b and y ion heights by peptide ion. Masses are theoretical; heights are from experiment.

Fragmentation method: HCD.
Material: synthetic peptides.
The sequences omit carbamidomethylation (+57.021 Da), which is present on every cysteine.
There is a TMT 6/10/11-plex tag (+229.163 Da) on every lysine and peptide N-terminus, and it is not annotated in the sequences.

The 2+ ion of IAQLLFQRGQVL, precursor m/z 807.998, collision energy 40
132.10/40 "y1"
231.17/270 "y2"
343.25/950 "b1"
414.29/630 "b2"
542.35/1000 "b3"
572.35/130 "y5"
600.38/100 "b8++"
628.89/30 "b9++"
655.43/910 "b4"
692.92/140 "b10++"
700.41/100 "y6"
742.45/40 "b11++"
768.52/760 "b5"
847.48/250 "y7"
915.59/260 "b6"
960.56/220 "y8"
1043.65/120 "b7"
1073.65/180 "y9"
1201.71/170 "y10"
1256.77/40 "b9"
1272.74/490 "y11"

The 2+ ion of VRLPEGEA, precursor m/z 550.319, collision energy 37
219.10/45 "y2"
276.12/61 "y3"
329.24/121 "b1"
348.24/91 "b4++"
412.76/697 "b5++"
441.27/197 "b6++"
485.34/212 "b2"
502.21/364 "y5"
505.80/1000 "b7++"
598.42/76 "b3"
615.30/106 "y6"
771.40/121 "y7"
824.52/106 "b5"
881.54/91 "b6"
1010.58/30 "b7"

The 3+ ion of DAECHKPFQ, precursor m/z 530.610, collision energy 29
147.08/90 "y1"
294.14/80 "y2"
345.20/30 "b1"
391.20/300 "y3"
416.23/10 "b2"
421.69/70 "b5++"
443.26/20 "y5++"
523.28/40 "y6++"
545.28/80 "b3"
600.32/1000 "b6++"
705.31/70 "b4"
722.38/10 "b8++"
748.46/50 "y4"
842.37/20 "b5"